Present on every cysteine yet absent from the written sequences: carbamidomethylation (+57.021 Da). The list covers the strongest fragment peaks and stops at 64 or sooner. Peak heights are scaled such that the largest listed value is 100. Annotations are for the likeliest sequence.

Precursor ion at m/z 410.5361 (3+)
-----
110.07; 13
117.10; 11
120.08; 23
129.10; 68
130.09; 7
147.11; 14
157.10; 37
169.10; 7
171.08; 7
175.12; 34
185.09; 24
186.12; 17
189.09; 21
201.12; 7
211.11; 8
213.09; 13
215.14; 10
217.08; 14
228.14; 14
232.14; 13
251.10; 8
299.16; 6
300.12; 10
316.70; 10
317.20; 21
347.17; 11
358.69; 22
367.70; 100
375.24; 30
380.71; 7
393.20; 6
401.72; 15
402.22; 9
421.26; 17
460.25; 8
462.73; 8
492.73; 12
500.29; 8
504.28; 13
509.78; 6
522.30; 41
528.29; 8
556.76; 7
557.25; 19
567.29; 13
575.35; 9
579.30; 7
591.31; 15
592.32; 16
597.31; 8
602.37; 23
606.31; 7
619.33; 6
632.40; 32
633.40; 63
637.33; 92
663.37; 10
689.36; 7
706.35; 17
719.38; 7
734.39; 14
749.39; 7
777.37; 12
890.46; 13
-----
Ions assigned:
175.12  y1 +R
232.14  y2 +G
347.17  y3 +N[+0.9840]
460.25  y4 +I
597.31  y5 +H
299.16  y5²⁺
228.14  b2 +VQ
492.73  y8-H2O²⁺
556.76  y9-H2O²⁺
557.25  y9-NH3²⁺
211.11  b2-NH3
110.07  H immonium
120.08  F immonium
Best candidate: VQEFEHIN[+0.9840]GR 99%
Modifications: deamidation on N8
Chemical formula: C53H80N16O18
Monoisotopic mass: 1228.5837 Da
Cleavages seen: 6 of 9
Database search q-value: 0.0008
Source protein: Chromodomain helicase DNA binding protein 3 (Chd3, B1AR17)
Observed mass: 1228.586 Da

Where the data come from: Organism: Mus musculus. The study asks how loss of TNFα in muscle affects myoblast differentiation and which proteins in the TNFα pathway change. Primary myoblasts from floxed control and TNFα conditional knockout mice were differentiated for 2 days, and their nuclear and cytoplasmic proteins were profiled separately. Nuclear/cytoplasmic protein kit extraction, sonication, acetone precipitation, trypsin digestion, DTT/IAA; nanoLC (EASY-nLC 1200, 25 cm C18, 90 min gradient) on Orbitrap Exploris 480 with FAIMS (-45/-65 V), DDA top-25 HCD. Digestion: trypsin. Measured on Orbitrap Exploris 480 (HCD).